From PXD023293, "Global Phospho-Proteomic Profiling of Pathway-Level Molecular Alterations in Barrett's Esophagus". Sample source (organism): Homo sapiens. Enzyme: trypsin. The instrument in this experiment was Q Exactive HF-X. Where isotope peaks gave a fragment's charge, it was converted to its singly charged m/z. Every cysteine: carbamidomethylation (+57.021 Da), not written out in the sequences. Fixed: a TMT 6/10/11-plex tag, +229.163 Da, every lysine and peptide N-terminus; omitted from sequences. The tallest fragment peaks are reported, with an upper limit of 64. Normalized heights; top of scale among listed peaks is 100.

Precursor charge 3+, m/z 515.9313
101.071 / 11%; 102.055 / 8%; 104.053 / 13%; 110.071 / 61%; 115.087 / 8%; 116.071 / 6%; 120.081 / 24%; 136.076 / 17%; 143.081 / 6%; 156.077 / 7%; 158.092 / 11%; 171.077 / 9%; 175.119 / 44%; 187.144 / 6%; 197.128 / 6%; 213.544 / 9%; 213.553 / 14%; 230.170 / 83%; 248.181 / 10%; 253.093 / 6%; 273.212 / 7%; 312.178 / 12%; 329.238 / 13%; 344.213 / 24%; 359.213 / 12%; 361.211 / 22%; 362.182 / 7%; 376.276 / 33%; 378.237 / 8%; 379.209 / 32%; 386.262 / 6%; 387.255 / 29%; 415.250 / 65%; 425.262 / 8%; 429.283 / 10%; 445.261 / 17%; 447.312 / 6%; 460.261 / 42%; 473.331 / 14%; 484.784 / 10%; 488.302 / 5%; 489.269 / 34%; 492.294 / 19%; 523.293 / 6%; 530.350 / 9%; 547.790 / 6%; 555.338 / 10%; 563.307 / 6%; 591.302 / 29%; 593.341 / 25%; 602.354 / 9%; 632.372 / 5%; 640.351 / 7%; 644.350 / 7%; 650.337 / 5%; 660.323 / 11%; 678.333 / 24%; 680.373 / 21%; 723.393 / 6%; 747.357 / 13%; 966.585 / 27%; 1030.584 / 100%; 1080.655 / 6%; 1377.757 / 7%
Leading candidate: ETMSSTSTLGFR - firm
Mods: only the fixed ones
Theoretical neutral mass: 1544.7707 Da
Precursor mass error: +0.9 ppm
Bonds covered: 9 of 11
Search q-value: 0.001
Source protein: Inositol-trisphosphate 3-kinase C (ITPKC, Q96DU7)
Location: 542-553
Precursor neutral mass: 1544.772 Da
Residues whose order the peaks leave open: S5-T6, G10-F11
Peak labels: 102.055 -> imm(E), 104.053 -> imm(M), 120.081 -> imm(F), 158.092 -> y1-NH3, 175.119 -> y1, 230.170 -> tag ion, 359.213 -> b1, 362.182 -> y3-NH3, 379.209 -> y3, 460.261 -> b2, 492.294 -> y4, 563.307 -> a3, 591.302 -> b3, 593.341 -> y5, 650.337 -> a4, 660.323 -> b4-H2O, 678.333 -> b4, 680.373 -> y6, 747.357 -> b5-H2O